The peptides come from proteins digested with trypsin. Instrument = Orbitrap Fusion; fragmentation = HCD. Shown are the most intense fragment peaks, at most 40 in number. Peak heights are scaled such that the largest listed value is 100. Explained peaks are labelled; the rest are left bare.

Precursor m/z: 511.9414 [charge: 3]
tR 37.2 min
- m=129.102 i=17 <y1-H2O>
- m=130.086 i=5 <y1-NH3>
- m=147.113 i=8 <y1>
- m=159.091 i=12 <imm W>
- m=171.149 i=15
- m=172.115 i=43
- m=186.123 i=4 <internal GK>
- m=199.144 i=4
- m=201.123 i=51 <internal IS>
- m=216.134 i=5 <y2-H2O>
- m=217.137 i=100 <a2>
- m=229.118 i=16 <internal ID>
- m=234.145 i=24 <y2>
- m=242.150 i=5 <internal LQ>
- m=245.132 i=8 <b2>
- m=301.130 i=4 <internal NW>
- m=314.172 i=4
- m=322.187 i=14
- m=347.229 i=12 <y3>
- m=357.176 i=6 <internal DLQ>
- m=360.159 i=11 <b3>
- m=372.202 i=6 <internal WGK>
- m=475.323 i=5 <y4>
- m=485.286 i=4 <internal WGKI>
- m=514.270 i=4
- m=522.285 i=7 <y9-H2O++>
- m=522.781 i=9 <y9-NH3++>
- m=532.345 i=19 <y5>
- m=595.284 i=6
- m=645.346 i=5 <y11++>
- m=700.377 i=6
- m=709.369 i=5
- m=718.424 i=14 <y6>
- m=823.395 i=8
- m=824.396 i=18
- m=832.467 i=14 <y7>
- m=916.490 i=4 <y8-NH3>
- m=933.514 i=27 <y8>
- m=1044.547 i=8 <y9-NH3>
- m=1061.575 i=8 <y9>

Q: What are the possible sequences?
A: MIDLQTNWGKISK
Est. probability: 0.99

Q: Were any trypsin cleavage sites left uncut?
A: 1 left uncut: after K10.